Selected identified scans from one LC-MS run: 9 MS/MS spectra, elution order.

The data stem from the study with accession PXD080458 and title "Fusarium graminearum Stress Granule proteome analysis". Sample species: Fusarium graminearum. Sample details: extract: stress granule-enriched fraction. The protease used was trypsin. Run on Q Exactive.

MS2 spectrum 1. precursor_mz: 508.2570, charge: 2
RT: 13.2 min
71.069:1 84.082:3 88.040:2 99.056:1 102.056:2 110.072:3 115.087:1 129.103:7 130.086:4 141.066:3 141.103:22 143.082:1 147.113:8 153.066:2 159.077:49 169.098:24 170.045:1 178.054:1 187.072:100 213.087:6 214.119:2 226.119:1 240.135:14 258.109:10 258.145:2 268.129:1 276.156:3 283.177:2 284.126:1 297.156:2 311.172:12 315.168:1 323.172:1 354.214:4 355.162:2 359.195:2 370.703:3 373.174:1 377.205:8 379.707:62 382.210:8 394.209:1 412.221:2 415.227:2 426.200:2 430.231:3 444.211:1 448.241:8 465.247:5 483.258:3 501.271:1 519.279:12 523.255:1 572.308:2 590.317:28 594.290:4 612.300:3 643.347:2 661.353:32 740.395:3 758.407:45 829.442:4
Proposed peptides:
1. DAAPAAAATEK (prob. 0.99)
Modifications: none
Theoretical neutral mass: 1014.4982 Da
Precursor mass error: +1.2 ppm
Taxon: Gibberella zeae
Order not shown by the fragments: D1-A2
Peak labels: y1 at 147.113, y2 at 276.156, y3 at 377.205, y4 at 448.241, y5 at 519.279, y6 at 590.317, y7 at 661.353, y8 at 758.407, y8++ at 379.707, y9 at 829.442, y9++ at 415.227, b2 at 187.072, b3 at 258.109, b4 at 355.162, b5 at 426.200, y1-H2O at 129.103, y1-NH3 at 130.086, y2-H2O at 258.145, y3-H2O at 359.195, y4-H2O at 430.231, y5-H2O at 501.271, y6-H2O at 572.308, y7-H2O at 643.347, y8-H2O at 740.395, y8-H2O++ at 370.703, a1 at 88.040, a2 at 159.077, int AA-CO at 115.087, int AP-CO at 141.103, int AA at 143.082, int AP at 169.098, int AAA at 214.119, int AAP at 240.135, int AAPA at 311.172, int AAAT at 315.168, int AATE at 373.174, int PAAAA at 382.210, int PAAAAT at 483.258, immonium K-NH3 at 84.082, immonium E at 102.056

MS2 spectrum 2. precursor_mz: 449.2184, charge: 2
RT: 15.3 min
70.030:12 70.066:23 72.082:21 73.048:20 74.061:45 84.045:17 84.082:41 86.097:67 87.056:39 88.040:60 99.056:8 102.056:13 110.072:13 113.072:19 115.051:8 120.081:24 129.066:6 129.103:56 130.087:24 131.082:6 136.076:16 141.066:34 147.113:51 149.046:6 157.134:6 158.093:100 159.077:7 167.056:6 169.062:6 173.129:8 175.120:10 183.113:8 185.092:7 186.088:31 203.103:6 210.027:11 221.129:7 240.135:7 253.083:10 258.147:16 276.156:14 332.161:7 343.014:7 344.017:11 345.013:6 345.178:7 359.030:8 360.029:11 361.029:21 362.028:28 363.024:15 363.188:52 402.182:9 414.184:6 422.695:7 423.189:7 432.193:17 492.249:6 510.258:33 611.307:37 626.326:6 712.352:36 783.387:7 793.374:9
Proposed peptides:
1. NATTFSEK (prob. 0.99)
Modifications: none
Theoretical neutral mass: 896.4240 Da
Precursor mass error: -1.9 ppm
Order not shown by the fragments: none
Peak labels: y1 at 147.113, y2 at 276.156, y3 at 363.188, y4 at 510.258, y5 at 611.307, y6 at 712.352, y7 at 783.387, b2 at 186.088, y1-H2O at 129.103, y1-NH3 at 130.087, y2-H2O at 258.147, y3-H2O at 345.178, y4-H2O at 492.249, b2-NH3 at 169.062, a1 at 87.056, a2 at 158.093, immonium T at 74.061, immonium E-H2O at 84.045, immonium K-NH3 at 84.082, immonium E at 102.056, immonium F at 120.081

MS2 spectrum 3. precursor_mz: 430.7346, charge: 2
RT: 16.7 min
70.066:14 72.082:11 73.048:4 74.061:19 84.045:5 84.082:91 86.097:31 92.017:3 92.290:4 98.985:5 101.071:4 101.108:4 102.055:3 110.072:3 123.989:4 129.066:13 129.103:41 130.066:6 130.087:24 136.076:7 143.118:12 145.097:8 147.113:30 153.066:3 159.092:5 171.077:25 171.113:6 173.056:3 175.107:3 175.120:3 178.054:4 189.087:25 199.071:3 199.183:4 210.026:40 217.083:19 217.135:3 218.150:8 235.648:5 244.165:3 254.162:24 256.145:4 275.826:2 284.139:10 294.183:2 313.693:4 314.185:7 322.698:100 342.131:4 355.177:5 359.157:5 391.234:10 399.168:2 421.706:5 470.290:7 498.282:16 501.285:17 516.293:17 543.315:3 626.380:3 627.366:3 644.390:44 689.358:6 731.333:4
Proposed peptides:
1. TDPRPFK (prob. 0.98)
Modifications: none
Theoretical neutral mass: 859.4552 Da
Precursor mass error: -0.6 ppm
Taxon: Gibberella zeae
Order not shown by the fragments: T1-D2, P3-R4
Peak labels: y1 at 147.113, y2 at 294.183, y3 at 391.234, y5 at 644.390, y5++ at 322.698, b2 at 217.083, y1-H2O at 129.103, y1-NH3 at 130.087, y5-NH3 at 627.366, y5-NH3++ at 314.185, b2-H2O at 199.071, a1 at 74.061, a2 at 189.087, int PRPF at 498.282, immonium P at 70.066, immonium K-NH3 at 84.082, immonium K at 101.108

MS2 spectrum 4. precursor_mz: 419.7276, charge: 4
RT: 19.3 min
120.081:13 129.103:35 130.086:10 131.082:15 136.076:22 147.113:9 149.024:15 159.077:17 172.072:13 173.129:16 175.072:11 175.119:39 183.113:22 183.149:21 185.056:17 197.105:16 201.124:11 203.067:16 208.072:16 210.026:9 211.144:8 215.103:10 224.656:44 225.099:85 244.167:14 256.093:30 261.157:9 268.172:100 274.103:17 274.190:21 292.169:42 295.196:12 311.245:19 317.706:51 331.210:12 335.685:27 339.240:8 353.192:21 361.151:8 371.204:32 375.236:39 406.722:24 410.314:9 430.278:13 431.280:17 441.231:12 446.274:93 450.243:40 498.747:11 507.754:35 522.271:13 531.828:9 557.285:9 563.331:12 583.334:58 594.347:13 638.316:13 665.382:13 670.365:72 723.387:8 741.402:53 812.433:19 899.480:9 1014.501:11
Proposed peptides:
1. SHKPIVDSAASHASLR (prob. 0.99)
Modifications: none
Theoretical neutral mass: 1674.8802 Da
Precursor mass error: +0.7 ppm
Taxon: Gibberella zeae
Order not shown by the fragments: S1-H2, S14-L15
Peak labels: y1 at 175.119, y3 at 375.236, y4 at 446.274, y5 at 583.334, y5++ at 292.169, y6 at 670.365, y6++ at 335.685, y7 at 741.402, y7++ at 371.204, y8 at 812.433, y8++ at 406.722, y9 at 899.480, y10 at 1014.501, y10++ at 507.754, y11++ at 557.285, b2 at 225.099, b3 at 353.192, b4 at 450.243, b5 at 563.331, y7-H2O at 723.387, y9-H2O++ at 441.231, y10-H2O++ at 498.747, a2 at 197.105, int SA-CO at 131.082, int SA at 159.077, int SL-CO at 173.129, int DS-CO at 175.072, int SL-H2O at 183.113, int PI-CO at 183.149, int DS-H2O at 185.056, int SL at 201.124, int DS at 203.067, int PI at 211.144, int VD at 215.103, int DSA-H2O at 256.093, int DSA at 274.103, int KPI at 339.240

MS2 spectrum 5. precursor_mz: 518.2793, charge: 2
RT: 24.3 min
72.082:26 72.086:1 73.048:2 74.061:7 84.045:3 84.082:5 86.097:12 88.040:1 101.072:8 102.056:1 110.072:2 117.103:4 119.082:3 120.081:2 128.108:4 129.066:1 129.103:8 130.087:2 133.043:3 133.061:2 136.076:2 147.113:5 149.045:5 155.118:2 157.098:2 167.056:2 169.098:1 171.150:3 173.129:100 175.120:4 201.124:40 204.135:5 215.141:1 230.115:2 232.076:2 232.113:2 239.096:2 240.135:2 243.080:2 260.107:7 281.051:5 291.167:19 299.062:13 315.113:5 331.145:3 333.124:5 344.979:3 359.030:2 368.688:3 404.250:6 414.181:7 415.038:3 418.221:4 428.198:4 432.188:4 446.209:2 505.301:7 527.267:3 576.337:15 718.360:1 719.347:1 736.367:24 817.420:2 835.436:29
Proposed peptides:
1. TVVC[Carbamidomethyl]ATISGK (prob. 0.99)
Modifications: carbamidomethylation on C4
Theoretical neutral mass: 1034.5430 Da
Precursor mass error: +1.0 ppm
Taxon: Gibberella zeae
Order not shown by the fragments: T1-V2
Peak labels: y1 at 147.113, y2 at 204.135, y3 at 291.167, y4 at 404.250, y5 at 505.301, y6 at 576.337, y7 at 736.367, y7++ at 368.688, y8 at 835.436, y8++ at 418.221, b2 at 201.124, y1-H2O at 129.103, y1-NH3 at 130.087, y7-H2O at 718.360, y7-NH3 at 719.347, y8-H2O at 817.420, a1 at 74.061, a2 at 173.129, int TI at 215.141, int C[Carbamidomethyl]A at 232.076, int VC[Carbamidomethyl]-CO at 232.113, int VC[Carbamidomethyl] at 260.107, int C[Carbamidomethyl]AT-H2O at 315.113, int VC[Carbamidomethyl]A at 331.145, int C[Carbamidomethyl]AT at 333.124, int C[Carbamidomethyl]ATI at 446.209, immonium V at 72.082, immonium K-NH3 at 84.082, immonium L/I at 86.097, immonium C(cam) at 133.043

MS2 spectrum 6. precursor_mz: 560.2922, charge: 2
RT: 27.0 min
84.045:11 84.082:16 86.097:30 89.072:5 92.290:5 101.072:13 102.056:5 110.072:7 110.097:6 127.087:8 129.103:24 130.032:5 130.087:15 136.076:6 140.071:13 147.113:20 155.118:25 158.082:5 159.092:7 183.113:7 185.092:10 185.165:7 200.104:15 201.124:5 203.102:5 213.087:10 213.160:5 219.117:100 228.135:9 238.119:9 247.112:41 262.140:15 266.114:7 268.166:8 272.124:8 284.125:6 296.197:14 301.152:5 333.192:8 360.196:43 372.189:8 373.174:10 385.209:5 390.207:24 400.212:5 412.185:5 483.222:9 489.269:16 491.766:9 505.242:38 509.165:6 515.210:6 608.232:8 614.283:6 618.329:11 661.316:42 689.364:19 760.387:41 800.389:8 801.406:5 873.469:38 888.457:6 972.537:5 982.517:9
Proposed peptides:
1. M[Oxidation]VLVGDVQDK (prob. 0.90)
Modifications: oxidation on M1
Theoretical neutral mass: 1118.5642 Da
Precursor mass error: +5.1 ppm
Taxon: Gibberella zeae
Order not shown by the fragments: G5-D6, V7-Q8
Peak labels: y1 at 147.113, y2 at 262.140, y4 at 489.269, y6 at 661.316, y7 at 760.387, y8 at 873.469, y9 at 972.537, b2 at 247.112, b3 at 360.196, y1-H2O at 129.103, y1-NH3 at 130.087, y3-H2O at 372.189, y3-NH3 at 373.174, b2-CH4SO at 183.113, b3-CH4SO at 296.197, a2 at 219.117, int VL-CO at 185.165, int VL at 213.160, int VQ at 228.135, int VGD at 272.124, int LVGD at 385.209, immonium Q-NH3 at 84.045, immonium K-NH3 at 84.082, immonium L/I at 86.097, immonium Q at 101.072

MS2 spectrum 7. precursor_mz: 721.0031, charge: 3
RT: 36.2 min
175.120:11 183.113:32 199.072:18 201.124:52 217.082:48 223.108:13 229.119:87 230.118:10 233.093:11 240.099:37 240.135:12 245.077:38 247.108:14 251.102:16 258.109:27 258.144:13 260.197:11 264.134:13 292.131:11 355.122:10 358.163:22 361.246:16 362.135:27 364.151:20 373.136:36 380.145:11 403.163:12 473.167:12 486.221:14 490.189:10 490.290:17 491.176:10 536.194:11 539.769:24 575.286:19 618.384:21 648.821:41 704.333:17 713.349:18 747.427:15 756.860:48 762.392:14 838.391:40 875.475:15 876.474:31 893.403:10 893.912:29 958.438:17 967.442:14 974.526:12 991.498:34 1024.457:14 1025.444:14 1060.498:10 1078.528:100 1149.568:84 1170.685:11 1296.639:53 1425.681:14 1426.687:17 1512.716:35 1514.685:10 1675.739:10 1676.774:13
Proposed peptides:
1. LDEQYSEFASDEEKETIK (prob. 0.90)
Modifications: none
Theoretical neutral mass: 2159.9746 Da
Precursor mass error: +5.9 ppm
Taxon: Gibberella zeae
Order not shown by the fragments: I17-K18
Peak labels: y2 at 260.197, y3 at 361.246, y4 at 490.290, y5 at 618.384, y6 at 747.427, y7 at 876.474, y8 at 991.498, y9 at 1078.528, y9++ at 539.769, y10 at 1149.568, y10++ at 575.286, y11 at 1296.639, y11++ at 648.821, y12 at 1425.681, y12++ at 713.349, y13 at 1512.716, y13++ at 756.860, y14++ at 838.391, y17++ at 1024.457, b2 at 229.119, b3 at 358.163, b4 at 486.221, y12-H2O++ at 704.333, y15-NH3++ at 893.912, y16-NH3++ at 958.438, a2 at 201.124, int SE-H2O at 199.072, int SE at 217.082, int YS-CO at 223.108, int YS-H2O at 233.093, int EQ-H2O at 240.099, int EK-H2O at 240.135, int DE at 245.077, int YS at 251.102, int EQ at 258.109, int EK at 258.144, int QY-CO at 264.134, int QY at 292.131, int YSE-H2O at 362.135, int SEF at 364.151, int DEQ at 373.136, int YSE at 380.145, y12 iso1 at 1426.687

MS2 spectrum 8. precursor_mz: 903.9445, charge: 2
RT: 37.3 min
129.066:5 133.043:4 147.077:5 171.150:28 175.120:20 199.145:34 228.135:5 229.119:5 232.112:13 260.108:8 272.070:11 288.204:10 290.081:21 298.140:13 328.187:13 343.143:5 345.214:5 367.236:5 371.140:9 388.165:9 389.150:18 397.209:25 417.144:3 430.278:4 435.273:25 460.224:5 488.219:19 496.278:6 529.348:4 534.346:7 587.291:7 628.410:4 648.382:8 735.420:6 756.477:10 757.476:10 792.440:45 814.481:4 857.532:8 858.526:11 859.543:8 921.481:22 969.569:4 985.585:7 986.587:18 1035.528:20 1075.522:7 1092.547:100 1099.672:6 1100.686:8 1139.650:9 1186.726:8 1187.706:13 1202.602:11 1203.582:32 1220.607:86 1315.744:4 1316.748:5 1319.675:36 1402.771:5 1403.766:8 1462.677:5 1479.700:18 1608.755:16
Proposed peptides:
1. VVEC[Carbamidomethyl]VQGNEGSNVFIR (prob. 0.99)
Modifications: carbamidomethylation on C4
Theoretical neutral mass: 1805.8730 Da
Precursor mass error: +0.8 ppm
Taxon: Gibberella zeae
Order not shown by the fragments: none
Peak labels: y1 at 175.120, y2 at 288.204, y3 at 435.273, y4 at 534.346, y5 at 648.382, y6 at 735.420, y7 at 792.440, y8 at 921.481, y9 at 1035.528, y10 at 1092.547, y11 at 1220.607, y12 at 1319.675, y13 at 1479.700, y14 at 1608.755, b2 at 199.145, b3 at 328.187, b4 at 488.219, b5 at 587.291, y10-NH3 at 1075.522, y11-H2O at 1202.602, y11-NH3 at 1203.582, y13-NH3 at 1462.677, a2 at 171.150, a4 at 460.224, int VQ at 228.135, int VE at 229.119, int C[Carbamidomethyl]V-CO at 232.112, int C[Carbamidomethyl]V at 260.108, int EC[Carbamidomethyl]-H2O at 272.070, int EC[Carbamidomethyl] at 290.081, int VEC[Carbamidomethyl]-H2O at 371.140, int C[Carbamidomethyl]VQ at 388.165, int VEC[Carbamidomethyl] at 389.150, immonium C(cam) at 133.043

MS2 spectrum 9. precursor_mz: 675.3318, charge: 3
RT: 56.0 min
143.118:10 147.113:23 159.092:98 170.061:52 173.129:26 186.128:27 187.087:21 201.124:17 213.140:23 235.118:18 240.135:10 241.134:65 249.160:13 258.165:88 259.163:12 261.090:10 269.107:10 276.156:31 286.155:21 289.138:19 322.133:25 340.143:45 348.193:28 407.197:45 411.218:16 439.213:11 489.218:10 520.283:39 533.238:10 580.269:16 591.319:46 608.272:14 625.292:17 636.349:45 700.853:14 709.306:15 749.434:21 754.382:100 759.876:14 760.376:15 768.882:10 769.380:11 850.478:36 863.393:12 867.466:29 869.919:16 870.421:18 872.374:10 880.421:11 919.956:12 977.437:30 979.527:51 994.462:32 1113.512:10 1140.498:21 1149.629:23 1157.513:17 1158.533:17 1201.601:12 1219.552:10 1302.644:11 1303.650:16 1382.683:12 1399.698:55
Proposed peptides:
1. WVAMHPTGNYLYALMEK (prob. 0.99)
Modifications: none
Theoretical neutral mass: 2022.9696 Da
Precursor mass error: +2.0 ppm
Taxon: Gibberella zeae
Order not shown by the fragments: W1-V2, A3-M4
Peak labels: y1 at 147.113, y2 at 276.156, y3 at 407.197, y4 at 520.283, y5 at 591.319, y6 at 754.382, y7 at 867.466, y10 at 1201.601, y11 at 1302.644, y12 at 1399.698, y13++ at 768.882, y15++ at 869.919, b2 at 286.155, b5 at 625.292, b8 at 880.421, b9 at 994.462, b10 at 1157.513, y13-H2O++ at 759.876, b9-NH3 at 977.437, b9-NH3++ at 489.218, b10-NH3 at 1140.498, int HP at 235.118, int ME at 261.090, int MH at 269.107, int AMH at 340.143, int LYA at 348.193, int VAMH at 439.213, int PTGNY at 533.238, immonium W at 159.092, y13-H2O++ iso1 at 760.376, y13++ iso1 at 769.380, y15++ iso1 at 870.421, y11 iso1 at 1303.650